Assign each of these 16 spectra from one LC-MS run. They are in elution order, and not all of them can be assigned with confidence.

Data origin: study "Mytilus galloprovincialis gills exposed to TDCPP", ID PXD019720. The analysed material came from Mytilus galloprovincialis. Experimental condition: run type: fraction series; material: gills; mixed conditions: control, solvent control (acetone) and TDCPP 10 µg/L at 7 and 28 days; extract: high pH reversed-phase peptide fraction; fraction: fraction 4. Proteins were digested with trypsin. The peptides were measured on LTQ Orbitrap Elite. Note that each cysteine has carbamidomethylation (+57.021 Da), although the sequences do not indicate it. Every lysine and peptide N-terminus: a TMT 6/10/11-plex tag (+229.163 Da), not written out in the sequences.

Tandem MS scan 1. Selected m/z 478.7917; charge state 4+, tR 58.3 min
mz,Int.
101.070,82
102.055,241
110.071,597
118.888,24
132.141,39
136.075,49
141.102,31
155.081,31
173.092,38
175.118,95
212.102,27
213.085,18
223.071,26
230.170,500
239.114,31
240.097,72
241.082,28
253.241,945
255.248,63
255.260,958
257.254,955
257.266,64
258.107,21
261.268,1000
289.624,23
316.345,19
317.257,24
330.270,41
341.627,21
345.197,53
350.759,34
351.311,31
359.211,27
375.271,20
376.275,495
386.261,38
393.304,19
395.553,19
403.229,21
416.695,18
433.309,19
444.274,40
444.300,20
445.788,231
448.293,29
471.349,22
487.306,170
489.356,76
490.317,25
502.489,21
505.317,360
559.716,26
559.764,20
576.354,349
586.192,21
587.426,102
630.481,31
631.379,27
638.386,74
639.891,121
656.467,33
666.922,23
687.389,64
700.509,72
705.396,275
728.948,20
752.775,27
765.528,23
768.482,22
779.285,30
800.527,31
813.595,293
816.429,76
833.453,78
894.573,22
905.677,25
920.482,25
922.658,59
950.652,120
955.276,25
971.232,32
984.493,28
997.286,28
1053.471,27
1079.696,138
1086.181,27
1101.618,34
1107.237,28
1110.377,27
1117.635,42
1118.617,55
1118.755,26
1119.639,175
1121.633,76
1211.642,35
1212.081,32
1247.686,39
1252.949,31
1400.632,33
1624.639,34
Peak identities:
m/z 376.275: y1 +K
m/z 505.317: y2 +E
m/z 576.354: y3 +A
m/z 705.396: y4 +E
m/z 833.453: y5 +Q
m/z 587.426: b1 +K
m/z 700.509: b2 +I
m/z 350.759: b2 2+
m/z 813.595: b3 +L
m/z 950.652: b4 +H
m/z 1079.696: b5 +E
m/z 487.306: y2-H2O
m/z 687.389: y4-H2O
m/z 816.429: y5-NH3
m/z 922.658: a4
m/z 101.070: imm. Q
m/z 102.055: imm. E
m/z 110.071: imm. H
m/z 230.170: cleaved tag
Top candidate: KILHEQEAEK
Est. probability: 0.99
Modified residues: only the fixed ones; From protein: EDR1/CTR1/ARMC3-like peptidase-like domain-containing protein (MGAL_10B053277, A0A8B6FWK6)

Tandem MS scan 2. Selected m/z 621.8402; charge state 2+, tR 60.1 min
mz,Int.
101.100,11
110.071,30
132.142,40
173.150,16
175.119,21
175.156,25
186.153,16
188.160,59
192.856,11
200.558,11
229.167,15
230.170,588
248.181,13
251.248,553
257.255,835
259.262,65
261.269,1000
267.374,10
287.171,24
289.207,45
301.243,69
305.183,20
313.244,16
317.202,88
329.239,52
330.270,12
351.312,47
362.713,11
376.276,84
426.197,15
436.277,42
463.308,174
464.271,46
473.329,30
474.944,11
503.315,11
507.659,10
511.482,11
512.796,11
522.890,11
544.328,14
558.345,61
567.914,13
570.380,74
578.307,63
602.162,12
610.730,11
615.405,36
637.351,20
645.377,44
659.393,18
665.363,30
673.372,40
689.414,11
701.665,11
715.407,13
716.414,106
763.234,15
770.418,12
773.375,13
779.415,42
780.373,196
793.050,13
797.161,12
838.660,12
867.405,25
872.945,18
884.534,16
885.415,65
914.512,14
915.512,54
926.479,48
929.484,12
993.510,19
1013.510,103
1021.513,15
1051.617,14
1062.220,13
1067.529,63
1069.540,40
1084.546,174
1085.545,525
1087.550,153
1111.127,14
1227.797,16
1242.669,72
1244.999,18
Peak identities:
m/z 376.276: y1 +K
m/z 463.308: y2 +S
m/z 665.363: y4 +SD
m/z 779.415: y5 +N
m/z 926.479: y6 +F
m/z 317.202: b1 +S
m/z 464.271: b2 +F
m/z 780.373: b5 +NSD
m/z 867.405: b6 +S
m/z 289.207: a1
m/z 436.277: a2
m/z 1242.669: precursor
m/z 230.170: cleaved tag
Top candidate: SFNSDSK
Est. probability: 0.90
Modified residues: only the fixed ones

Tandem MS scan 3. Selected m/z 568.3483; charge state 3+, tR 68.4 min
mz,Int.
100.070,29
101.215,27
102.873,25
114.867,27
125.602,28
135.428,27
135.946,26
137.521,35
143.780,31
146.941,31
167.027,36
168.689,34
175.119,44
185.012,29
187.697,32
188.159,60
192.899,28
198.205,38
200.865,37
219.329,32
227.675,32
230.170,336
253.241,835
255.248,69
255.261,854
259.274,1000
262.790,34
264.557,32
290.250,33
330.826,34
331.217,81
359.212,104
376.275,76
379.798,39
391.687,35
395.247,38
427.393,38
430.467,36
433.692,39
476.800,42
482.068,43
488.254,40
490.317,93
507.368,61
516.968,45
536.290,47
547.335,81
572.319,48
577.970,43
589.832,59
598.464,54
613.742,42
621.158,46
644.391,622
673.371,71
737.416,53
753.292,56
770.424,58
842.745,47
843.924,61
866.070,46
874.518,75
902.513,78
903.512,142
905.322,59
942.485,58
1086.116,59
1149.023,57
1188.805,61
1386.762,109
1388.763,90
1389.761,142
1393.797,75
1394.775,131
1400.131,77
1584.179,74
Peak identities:
m/z 376.275: y1 +K
m/z 490.317: y2 +N
m/z 547.335: y3 +G
m/z 644.391: y4 +P
m/z 359.212: b1 +E
m/z 488.254: b2 +E
m/z 331.217: a1
m/z 230.170: cleaved tag
Top candidate: EETKLPGNK
Est. probability: 0.90
Modified residues: only the fixed ones

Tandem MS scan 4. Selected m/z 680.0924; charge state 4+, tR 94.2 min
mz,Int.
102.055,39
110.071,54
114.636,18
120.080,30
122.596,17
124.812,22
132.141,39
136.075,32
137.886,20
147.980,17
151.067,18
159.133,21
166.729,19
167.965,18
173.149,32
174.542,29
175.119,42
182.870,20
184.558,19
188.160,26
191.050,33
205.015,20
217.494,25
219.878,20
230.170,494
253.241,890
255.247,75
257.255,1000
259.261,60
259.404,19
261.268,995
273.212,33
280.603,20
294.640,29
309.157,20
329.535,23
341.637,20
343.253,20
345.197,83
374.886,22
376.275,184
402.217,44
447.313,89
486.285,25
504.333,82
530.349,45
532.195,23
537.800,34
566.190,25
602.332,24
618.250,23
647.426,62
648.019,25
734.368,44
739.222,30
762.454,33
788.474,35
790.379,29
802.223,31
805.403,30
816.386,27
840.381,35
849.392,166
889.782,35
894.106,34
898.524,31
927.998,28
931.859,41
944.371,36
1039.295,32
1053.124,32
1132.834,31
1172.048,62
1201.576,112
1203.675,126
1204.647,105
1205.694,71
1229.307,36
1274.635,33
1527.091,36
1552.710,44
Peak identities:
m/z 376.275: y1 +K
m/z 447.313: y2 +A
m/z 345.197: b1 +D
m/z 402.217: b2 +G
m/z 734.368: b5 +FGQ
m/z 849.392: b6 +D
m/z 790.379: b10 2+
m/z 530.349: y3-CH4SO
m/z 805.403: y5-CH4SO
m/z 102.055: imm. E
m/z 120.080: imm. F
m/z 230.170: cleaved tag
Top candidate: DGFGQDKEDEIRDCM[Oxidation]AK
Est. probability: 0.90
Modified residues: oxidation on M15; From protein: Uncharacterized protein (MGAL_10B004155, A0A8B6H9Y8)

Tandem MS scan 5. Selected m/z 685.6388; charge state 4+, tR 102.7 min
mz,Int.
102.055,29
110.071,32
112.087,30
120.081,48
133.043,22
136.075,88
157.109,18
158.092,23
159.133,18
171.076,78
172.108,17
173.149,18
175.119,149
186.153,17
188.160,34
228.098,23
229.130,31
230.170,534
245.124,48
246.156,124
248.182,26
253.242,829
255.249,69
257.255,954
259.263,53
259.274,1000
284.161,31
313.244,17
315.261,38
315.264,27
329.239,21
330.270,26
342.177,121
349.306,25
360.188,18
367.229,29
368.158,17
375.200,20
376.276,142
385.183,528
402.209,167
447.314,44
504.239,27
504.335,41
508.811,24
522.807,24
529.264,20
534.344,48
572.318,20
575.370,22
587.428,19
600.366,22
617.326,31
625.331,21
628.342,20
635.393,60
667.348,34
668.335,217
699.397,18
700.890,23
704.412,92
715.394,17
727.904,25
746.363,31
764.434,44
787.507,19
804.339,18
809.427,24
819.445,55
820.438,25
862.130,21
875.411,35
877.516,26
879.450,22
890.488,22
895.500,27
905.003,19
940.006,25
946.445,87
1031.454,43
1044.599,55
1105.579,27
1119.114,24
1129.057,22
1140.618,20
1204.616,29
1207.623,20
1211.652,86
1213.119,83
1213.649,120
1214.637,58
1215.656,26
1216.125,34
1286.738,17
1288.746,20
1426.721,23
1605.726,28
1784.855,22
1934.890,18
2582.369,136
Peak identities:
m/z 376.276: y1 +K
m/z 504.335: y2 +Q
m/z 575.370: y3 +A
m/z 704.412: y4 +E
m/z 819.445: y5 +D
m/z 587.428: b1 +K
m/z 787.507: b3 +AE
m/z 1044.599: b5 +QE
m/z 522.807: b5 2+
m/z 1286.738: b7 +IE
m/z 700.890: b8 2+ +N
m/z 102.055: imm. E
m/z 136.075: imm. Y
m/z 230.170: cleaved tag
Top candidate: KAEQEIENYKDEAQK
Est. probability: 0.90
Modified residues: only the fixed ones; From protein: Cilia- and flagella-associated protein 58 central coiled coil domain-containing protein (MGAL_10B051439, A0A8B6DNA9)
Likely also present: HFNNCEFLETSAK (3+), giving y2 447.314, y3 534.344, b3 628.342, y4 635.393, y5 764.434, y6 877.516, b6 1031.454

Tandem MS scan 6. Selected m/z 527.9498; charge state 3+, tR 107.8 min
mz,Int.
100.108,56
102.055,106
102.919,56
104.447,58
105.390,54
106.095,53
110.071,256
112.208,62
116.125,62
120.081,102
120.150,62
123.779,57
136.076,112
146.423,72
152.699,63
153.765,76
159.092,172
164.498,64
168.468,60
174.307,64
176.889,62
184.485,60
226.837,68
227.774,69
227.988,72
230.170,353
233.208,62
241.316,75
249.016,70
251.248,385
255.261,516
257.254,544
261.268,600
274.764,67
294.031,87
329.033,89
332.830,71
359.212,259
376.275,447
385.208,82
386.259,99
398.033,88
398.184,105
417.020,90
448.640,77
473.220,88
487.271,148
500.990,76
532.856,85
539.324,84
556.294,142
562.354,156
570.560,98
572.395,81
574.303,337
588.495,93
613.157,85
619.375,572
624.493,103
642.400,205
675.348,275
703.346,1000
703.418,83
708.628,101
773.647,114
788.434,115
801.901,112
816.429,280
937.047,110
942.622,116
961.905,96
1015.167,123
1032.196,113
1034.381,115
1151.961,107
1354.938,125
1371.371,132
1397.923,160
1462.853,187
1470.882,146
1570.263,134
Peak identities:
m/z 376.275: y1 +K
m/z 562.354: y2 +W
m/z 619.375: y3 +G
m/z 359.212: b1 +E
m/z 487.271: b2 +Q
m/z 574.303: b3 +S
m/z 703.346: b4 +E
m/z 816.429: b5 +L
m/z 556.294: b3-H2O
m/z 675.348: a4
m/z 788.434: a5
m/z 102.055: imm. E
m/z 159.092: imm. W
m/z 230.170: cleaved tag
Top candidate: EQSELM[Oxidation]GWK
Est. probability: 0.99
Modified residues: oxidation on M6; From protein: Uncharacterized protein (MGAL_10B012457, A0A8B6BGR1)

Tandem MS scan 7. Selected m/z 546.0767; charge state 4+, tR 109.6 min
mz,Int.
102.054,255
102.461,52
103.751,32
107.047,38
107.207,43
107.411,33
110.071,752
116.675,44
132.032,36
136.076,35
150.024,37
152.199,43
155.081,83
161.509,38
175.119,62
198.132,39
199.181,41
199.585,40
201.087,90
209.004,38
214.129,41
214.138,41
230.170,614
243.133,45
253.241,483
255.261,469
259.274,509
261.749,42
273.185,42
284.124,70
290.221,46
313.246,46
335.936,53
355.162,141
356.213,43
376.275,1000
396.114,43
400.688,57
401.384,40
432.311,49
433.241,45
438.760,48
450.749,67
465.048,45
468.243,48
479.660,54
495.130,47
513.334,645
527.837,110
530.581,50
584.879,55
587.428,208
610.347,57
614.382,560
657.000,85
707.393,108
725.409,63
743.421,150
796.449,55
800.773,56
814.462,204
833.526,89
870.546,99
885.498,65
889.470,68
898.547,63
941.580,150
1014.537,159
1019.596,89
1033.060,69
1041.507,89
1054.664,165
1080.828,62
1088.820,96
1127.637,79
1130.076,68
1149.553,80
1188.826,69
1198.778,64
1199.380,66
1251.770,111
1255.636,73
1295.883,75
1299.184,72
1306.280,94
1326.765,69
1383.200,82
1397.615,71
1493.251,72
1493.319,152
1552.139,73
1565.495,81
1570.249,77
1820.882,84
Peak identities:
m/z 376.275: y1 +K
m/z 513.334: y2 +H
m/z 614.382: y3 +T
m/z 743.421: y4 +E
m/z 814.462: y5 +A
m/z 885.498: y6 +A
m/z 1014.537: y7 +E
m/z 587.428: b1 +K
m/z 870.546: b4 +PGE
m/z 941.580: b5 +A
m/z 1054.664: b6 +I
m/z 527.837: b6 2+
m/z 725.409: y4-H2O
m/z 796.449: y5-H2O
m/z 284.124: internal PGE
m/z 355.162: internal PGEA
m/z 468.243: internal PGEAI
m/z 102.054: imm. E
m/z 110.071: imm. H
m/z 230.170: cleaved tag
Top candidate: KPGEAIIEAAETHK
Est. probability: 0.99
Modified residues: only the fixed ones; From protein: UspA domain-containing protein (MGAL_10B067044, A0A8B6GA85)

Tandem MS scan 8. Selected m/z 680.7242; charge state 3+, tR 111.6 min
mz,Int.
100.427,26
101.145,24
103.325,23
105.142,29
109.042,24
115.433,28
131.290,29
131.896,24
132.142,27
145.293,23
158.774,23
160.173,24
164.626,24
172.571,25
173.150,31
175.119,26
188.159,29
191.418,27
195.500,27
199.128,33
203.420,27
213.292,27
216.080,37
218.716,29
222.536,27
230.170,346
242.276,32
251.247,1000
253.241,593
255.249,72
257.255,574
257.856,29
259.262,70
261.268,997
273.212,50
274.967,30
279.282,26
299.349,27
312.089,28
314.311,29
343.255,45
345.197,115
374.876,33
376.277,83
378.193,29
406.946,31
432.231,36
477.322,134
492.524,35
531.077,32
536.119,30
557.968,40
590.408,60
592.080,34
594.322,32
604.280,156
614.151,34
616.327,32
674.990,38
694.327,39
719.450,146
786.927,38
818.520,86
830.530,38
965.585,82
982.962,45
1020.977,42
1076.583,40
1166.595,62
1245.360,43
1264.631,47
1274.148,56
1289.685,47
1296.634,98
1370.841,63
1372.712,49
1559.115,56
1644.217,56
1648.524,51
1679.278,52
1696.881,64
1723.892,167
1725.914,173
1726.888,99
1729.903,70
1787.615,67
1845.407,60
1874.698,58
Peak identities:
m/z 376.277: y1 +K
m/z 477.322: y2 +T
m/z 590.408: y3 +I
m/z 719.450: y4 +E
m/z 818.520: y5 +V
m/z 965.585: y6 +F
m/z 345.197: b1 +D
m/z 432.231: b2 +S
m/z 604.280: b4 +GD
m/z 230.170: cleaved tag
Top candidate: DSGDNKFVEITK
Est. probability: 0.90
Modified residues: only the fixed ones; From protein: SCO-spondin (MGAL_10B040589, A0A8B6DPQ0)

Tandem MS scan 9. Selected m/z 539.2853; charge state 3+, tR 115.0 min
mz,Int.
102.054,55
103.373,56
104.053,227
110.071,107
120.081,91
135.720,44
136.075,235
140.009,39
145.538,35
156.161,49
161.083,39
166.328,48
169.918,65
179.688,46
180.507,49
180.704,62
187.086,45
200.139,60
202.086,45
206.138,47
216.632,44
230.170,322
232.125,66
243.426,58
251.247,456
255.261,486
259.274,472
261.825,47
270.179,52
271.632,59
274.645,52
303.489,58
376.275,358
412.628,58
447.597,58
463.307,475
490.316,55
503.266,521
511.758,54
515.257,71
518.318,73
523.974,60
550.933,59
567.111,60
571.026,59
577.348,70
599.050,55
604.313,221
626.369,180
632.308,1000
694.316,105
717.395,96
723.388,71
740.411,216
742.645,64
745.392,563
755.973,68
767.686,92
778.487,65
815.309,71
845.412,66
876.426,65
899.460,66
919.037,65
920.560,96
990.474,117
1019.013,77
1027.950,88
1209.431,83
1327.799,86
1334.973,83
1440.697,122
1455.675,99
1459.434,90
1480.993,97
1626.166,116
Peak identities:
m/z 376.275: y1 +K
m/z 463.307: y2 +S
m/z 626.369: y3 +Y
m/z 740.411: y4 +N
m/z 503.266: b3 +SAD
m/z 632.308: b4 +E
m/z 745.392: b5 +L
m/z 876.426: b6 +M
m/z 990.474: b7 +N
m/z 723.388: y4-NH3
m/z 604.313: a4
m/z 717.395: a5
m/z 102.054: imm. E
m/z 104.053: imm. M
m/z 136.075: imm. Y
m/z 230.170: cleaved tag
Top candidate: SADELMNYSK
Est. probability: 0.99
Modified residues: only the fixed ones; From protein: T-complex protein 1 subunit theta (MGAL_10B079740, A0A8B6CDY5)

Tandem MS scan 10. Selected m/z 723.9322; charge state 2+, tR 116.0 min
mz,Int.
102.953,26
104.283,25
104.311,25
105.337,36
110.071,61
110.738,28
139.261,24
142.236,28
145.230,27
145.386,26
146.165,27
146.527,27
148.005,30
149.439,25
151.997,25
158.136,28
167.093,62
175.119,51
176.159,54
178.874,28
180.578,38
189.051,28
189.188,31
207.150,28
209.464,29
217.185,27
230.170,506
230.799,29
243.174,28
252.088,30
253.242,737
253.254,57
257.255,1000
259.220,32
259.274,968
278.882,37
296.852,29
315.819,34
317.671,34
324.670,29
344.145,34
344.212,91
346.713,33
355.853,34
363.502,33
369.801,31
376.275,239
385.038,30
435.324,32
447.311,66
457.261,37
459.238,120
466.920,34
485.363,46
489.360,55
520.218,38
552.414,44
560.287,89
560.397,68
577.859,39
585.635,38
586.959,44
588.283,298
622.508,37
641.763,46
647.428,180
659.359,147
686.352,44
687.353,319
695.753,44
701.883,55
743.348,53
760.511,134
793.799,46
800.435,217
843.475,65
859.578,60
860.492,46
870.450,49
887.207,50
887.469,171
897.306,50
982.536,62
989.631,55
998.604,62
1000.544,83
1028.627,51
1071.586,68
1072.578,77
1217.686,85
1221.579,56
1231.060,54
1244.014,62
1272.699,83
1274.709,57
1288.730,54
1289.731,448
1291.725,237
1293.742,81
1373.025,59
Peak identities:
m/z 376.275: y1 +K
m/z 447.311: y2 +A
m/z 560.397: y3 +L
m/z 647.428: y4 +S
m/z 760.511: y5 +I
m/z 859.578: y6 +V
m/z 344.212: b1 +N
m/z 459.238: b2 +D
m/z 588.283: b3 +E
m/z 687.353: b4 +V
m/z 800.435: b5 +I
m/z 887.469: b6 +S
m/z 1000.544: b7 +L
m/z 1071.586: b8 +A
m/z 982.536: b7-H2O
m/z 560.287: a3
m/z 659.359: a4
m/z 344.145: internal DEV
m/z 230.170: cleaved tag
Top candidate: NDEVISLAK
Est. probability: 0.99
Modified residues: only the fixed ones; From protein: Transcription elongation factor (MGAL_10B094385, A0A8B6FNQ5)

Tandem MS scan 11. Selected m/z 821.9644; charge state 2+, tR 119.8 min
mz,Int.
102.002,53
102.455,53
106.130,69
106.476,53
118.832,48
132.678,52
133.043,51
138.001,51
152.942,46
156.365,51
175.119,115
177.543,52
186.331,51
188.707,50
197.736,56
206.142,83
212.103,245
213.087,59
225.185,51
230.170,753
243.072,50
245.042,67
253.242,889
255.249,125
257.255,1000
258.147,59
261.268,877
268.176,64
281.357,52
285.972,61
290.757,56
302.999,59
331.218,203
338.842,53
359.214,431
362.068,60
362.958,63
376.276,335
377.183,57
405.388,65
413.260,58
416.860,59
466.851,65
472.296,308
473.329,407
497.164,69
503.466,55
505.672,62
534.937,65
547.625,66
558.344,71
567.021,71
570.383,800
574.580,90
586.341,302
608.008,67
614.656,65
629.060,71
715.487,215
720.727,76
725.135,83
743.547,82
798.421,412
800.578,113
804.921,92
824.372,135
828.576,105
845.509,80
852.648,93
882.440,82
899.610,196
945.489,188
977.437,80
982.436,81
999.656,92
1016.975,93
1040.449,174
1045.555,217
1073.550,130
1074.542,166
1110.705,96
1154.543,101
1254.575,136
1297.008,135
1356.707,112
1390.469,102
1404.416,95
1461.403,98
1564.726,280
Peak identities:
m/z 376.276: y1 +K
m/z 473.329: y2 +P
m/z 570.383: y3 +P
m/z 845.509: y5 +FQ
m/z 359.214: b1 +E
m/z 472.296: b2 +L
m/z 586.341: b3 +N
m/z 798.421: b5 +PD
m/z 945.489: b6 +F
m/z 1073.550: b7 +Q
m/z 331.218: a1
m/z 558.344: a3
m/z 1045.555: a7
m/z 230.170: cleaved tag
Top candidate: ELNPDFQPPK
Est. probability: 0.99
Modified residues: only the fixed ones; From protein: asparagine--tRNA ligase (MGAL_10B090850, A0A8B6FKR8)

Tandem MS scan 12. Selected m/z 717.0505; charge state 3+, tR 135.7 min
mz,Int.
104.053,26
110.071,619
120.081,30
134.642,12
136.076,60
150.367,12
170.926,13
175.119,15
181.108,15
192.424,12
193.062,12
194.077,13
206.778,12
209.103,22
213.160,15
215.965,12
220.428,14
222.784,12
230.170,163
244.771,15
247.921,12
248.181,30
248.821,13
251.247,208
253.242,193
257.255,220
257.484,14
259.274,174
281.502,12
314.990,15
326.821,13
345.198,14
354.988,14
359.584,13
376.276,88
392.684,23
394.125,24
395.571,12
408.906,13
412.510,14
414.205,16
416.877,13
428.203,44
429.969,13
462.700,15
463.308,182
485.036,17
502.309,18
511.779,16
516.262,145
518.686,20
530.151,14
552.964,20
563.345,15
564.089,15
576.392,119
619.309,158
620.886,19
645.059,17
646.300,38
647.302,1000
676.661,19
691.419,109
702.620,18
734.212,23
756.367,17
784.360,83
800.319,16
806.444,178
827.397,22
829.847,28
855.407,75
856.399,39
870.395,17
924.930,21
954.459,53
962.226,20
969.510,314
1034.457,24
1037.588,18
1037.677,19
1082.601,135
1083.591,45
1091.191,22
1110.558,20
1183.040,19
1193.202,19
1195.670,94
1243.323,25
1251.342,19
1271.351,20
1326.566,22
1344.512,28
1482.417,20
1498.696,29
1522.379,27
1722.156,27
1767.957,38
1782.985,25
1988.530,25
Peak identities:
m/z 376.276: y1 +K
m/z 463.308: y2 +S
m/z 576.392: y3 +L
m/z 691.419: y4 +D
m/z 806.444: y5 +D
m/z 969.510: y6 +Y
m/z 1082.601: y7 +I
m/z 1195.670: y8 +I
m/z 345.198: b1 +D
m/z 516.262: b3 +NG
m/z 647.302: b4 +M
m/z 784.360: b5 +H
m/z 392.684: b5 2+
m/z 428.203: b6 2+ +A
m/z 954.459: b7 +V
m/z 619.309: a4
m/z 756.367: a5
m/z 181.108: internal HA-CO
m/z 209.103: internal HA
m/z 213.160: internal VI
m/z 394.125: internal YDD
m/z 104.053: imm. M
m/z 110.071: imm. H
m/z 136.076: imm. Y
m/z 230.170: cleaved tag
Top candidate: DNGMHAVIIYDDLSK
Est. probability: 0.99
Modified residues: only the fixed ones; From protein: ATP synthase subunit alpha (MGAL_10B056553, A0A8B6CRC1)

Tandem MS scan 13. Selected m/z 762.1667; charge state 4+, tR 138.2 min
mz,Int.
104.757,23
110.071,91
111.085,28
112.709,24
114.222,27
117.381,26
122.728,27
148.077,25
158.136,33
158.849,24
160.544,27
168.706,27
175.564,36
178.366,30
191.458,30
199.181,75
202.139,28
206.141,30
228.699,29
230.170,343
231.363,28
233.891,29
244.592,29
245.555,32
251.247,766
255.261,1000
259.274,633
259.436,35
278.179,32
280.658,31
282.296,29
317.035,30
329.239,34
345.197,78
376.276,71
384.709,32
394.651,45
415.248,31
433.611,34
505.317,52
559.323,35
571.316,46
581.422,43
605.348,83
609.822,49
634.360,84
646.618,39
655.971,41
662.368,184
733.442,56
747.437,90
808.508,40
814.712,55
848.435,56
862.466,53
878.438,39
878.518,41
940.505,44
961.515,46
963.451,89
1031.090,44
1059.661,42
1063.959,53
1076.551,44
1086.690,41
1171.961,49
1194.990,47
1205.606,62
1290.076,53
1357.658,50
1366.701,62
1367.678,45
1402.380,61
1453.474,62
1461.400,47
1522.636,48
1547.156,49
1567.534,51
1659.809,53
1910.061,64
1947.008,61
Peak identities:
m/z 376.276: y1 +K
m/z 505.317: y2 +E
m/z 634.360: y3 +E
m/z 747.437: y4 +I
m/z 862.466: y5 +D
m/z 1076.551: y7 +VD
m/z 1205.606: y8 +E
m/z 345.197: b1 +D
m/z 605.348: b3 +FL
m/z 848.435: b5 +QD
m/z 963.451: b6 +D
m/z 230.170: cleaved tag
Top candidate: DFLQDDKYKEVDDIEEK
Est. probability: 0.90
Modified residues: only the fixed ones; From protein: Allograft inflammatory factor-1 (A0A0C5PIV4)

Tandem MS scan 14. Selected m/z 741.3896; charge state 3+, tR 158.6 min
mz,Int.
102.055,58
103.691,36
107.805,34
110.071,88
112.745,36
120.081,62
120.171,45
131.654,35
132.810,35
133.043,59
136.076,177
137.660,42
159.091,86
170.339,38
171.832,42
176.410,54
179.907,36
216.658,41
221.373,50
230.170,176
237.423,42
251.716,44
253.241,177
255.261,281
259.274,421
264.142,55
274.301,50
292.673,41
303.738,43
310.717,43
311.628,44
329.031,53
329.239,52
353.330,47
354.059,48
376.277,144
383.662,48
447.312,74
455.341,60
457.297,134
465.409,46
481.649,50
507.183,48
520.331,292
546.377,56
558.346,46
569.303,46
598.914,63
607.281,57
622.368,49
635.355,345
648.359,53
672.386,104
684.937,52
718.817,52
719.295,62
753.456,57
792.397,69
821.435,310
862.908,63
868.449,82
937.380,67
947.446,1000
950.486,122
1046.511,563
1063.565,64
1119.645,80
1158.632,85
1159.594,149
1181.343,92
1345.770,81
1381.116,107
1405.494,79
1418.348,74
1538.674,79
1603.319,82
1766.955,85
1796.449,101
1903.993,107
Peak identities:
m/z 376.277: y1 +K
m/z 520.331: y3 +GS
m/z 635.355: y4 +D
m/z 821.435: y5 +W
m/z 950.486: y6 +E
m/z 1063.565: y7 +L
m/z 329.239: b1 +V
m/z 457.297: b2 +Q
m/z 558.346: b3 +T
m/z 672.386: b4 +N
m/z 947.446: b6 +CD
m/z 1046.511: b7 +V
m/z 1159.594: b8 +I
m/z 1158.632: y8-H2O
m/z 102.055: imm. E
m/z 133.043: imm. C(cam)
m/z 159.091: imm. W
m/z 230.170: cleaved tag
Top candidate: VQTNCDVILEWDGSK
Est. probability: 0.99
Modified residues: only the fixed ones

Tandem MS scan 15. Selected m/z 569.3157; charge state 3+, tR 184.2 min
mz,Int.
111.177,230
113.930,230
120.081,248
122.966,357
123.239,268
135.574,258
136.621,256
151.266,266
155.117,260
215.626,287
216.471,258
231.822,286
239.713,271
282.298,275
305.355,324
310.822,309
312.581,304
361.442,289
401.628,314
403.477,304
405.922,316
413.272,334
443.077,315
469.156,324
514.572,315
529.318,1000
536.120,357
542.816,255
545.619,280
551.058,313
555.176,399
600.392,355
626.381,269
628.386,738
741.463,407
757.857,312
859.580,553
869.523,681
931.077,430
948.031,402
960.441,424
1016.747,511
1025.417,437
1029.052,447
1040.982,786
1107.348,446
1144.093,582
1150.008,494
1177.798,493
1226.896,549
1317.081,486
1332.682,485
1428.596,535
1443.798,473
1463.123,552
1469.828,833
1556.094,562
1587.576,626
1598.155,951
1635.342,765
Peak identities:
m/z 529.318: b3 +GIE
m/z 628.386: b4 +V
m/z 741.463: b5 +I
m/z 869.523: b6 +Q
m/z 600.392: a4
m/z 120.081: imm. F
Top candidate: GIEVIQFIEEGSR
Est. probability: 0.90
Modified residues: only the fixed ones; From protein: Tyrosine-protein kinase (MGAL_10B023883, A0A8B6DJV8)

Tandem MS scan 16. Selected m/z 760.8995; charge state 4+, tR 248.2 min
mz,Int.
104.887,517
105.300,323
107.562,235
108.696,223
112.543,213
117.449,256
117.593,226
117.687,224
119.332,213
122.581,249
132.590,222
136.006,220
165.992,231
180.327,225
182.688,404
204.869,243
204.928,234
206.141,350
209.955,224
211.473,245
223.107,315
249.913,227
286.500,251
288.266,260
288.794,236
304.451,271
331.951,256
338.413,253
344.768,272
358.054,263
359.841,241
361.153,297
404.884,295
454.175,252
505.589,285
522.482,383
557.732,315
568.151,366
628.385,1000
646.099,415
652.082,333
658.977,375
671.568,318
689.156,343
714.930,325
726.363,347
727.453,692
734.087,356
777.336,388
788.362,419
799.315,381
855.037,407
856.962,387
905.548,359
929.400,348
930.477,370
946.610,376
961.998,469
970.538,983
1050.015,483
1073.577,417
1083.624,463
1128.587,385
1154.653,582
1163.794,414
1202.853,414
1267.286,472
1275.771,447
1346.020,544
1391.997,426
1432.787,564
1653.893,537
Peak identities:
m/z 788.362: y7
m/z 628.385: b4
m/z 727.453: b5 +V
m/z 970.538: b7 +NE
m/z 1083.624: b8 +I
m/z 1154.653: b9 +A
Top candidate: LVGEVNEIAQSIDALTEQLNNAENAR
Est. probability: 0.60
Could also be: another sequence or form 0.40